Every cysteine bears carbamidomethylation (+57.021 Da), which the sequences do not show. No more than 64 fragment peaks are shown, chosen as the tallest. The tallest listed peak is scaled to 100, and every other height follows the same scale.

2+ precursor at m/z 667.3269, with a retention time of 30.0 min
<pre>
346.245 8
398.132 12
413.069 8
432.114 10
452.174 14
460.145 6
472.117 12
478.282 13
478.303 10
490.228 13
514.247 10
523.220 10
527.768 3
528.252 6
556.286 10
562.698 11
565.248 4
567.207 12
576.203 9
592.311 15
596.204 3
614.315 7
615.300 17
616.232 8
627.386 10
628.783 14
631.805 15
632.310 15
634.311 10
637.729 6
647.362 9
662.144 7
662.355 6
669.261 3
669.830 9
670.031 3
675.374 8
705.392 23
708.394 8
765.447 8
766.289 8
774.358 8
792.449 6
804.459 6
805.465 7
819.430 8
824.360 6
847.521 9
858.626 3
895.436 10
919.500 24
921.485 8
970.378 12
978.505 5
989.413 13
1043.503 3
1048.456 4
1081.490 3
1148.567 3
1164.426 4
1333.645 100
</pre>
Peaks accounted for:
m/z 1333.645: precursor
m/z 919.500: y8
m/z 705.392: y6
m/z 632.310: y11 2+ iso1
m/z 592.311: y5
m/z 631.805: y11 2+
m/z 398.132: b4-NH3
m/z 970.378: b9-H2O
m/z 346.245: y3
m/z 804.459: y7
m/z 1148.567: y10
Peptide: ANNDDVLDMAKK
Confidence: confident, 99%
Competing matches: none
Formula: C54H92N16O21S
Share of listed intensity explained: 37%
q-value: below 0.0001
Protein match: beta-glucosidase (SAMN05444388_11717, A0A1M5VEF9)
Location: 385-396
Taxon: Flavobacterium johnsoniae
Precursor neutral mass: 1332.639 Da
Stretches of unproven order: N3-D4, D8-M9, A10-K12

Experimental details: The sample derives from Flavobacterium johnsoniae. The sample: medium: CYE medium. Protein digestion was performed with trypsin. The mass spectrometer was timsTOF Pro.